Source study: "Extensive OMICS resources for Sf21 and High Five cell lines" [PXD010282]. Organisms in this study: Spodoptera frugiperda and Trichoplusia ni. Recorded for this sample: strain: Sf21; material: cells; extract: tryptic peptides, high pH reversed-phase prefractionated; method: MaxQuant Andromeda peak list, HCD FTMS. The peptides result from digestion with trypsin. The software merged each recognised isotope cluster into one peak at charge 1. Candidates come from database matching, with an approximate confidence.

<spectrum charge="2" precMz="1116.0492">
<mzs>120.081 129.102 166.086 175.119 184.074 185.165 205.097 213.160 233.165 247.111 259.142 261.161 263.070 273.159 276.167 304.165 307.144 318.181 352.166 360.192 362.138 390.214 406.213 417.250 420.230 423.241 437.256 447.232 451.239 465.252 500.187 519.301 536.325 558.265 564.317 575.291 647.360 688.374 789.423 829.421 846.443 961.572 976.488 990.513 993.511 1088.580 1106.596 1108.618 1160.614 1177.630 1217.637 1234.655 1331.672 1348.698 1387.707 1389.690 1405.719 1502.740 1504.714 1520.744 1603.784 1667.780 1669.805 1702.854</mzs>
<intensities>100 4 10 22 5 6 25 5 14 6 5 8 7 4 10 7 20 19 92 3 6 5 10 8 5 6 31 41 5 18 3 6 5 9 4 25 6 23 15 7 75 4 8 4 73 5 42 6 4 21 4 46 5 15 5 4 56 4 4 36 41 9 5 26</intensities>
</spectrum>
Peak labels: 175.119 y1 +R; 276.167 y2 +T; 390.214 y3 +N; 447.232 y4 +G; 575.291 y5 +Q; 688.374 y6 +L; 789.423 y7 +T; 846.443 y8 +G; 993.511 y9 +F; 1106.596 y10 +L; 1177.630 y11 +A; 1234.655 y12 +G; 1348.698 y13 +N; 1405.719 y14 +G; 1520.744 y15 +D; 1667.780 y16 +M[+15.9949]; 205.097 b2 +FG; 352.166 b3 +F; 465.252 b4 +I; 564.317 b5 +V; 259.142 y2-NH3; 558.265 y5-NH3; 829.421 y8-NH3; 976.488 y9-NH3; 1088.580 y10-H2O; 1160.614 y11-NH3; 1217.637 y12-NH3; 1331.672 y13-NH3; 1387.707 y14-H2O; 1502.740 y15-H2O; 1603.784 y16-CH4SO; 1702.854 y17-CH4SO; 647.360 b6-CH4SO; 437.256 a4; 536.325 a5; 185.165 IV-CO internal; 213.160 IV internal; 233.165 FI-CO internal; 247.111 VM[+15.9949] internal; 261.161 FI internal; 263.070 M[+15.9949]D internal; 318.181 GFI internal; 360.192 IVM[+15.9949] internal; 362.138 VM[+15.9949]D internal; 417.250 GFIV internal; 120.081 imm(F)
ID: FGFIVM[+15.9949]DGNGALFGTLQGNTR
Reliability: almost certain, 99%
Modifications: oxidation on M6; Explained intensity: 90%; Bond coverage: 19 of 20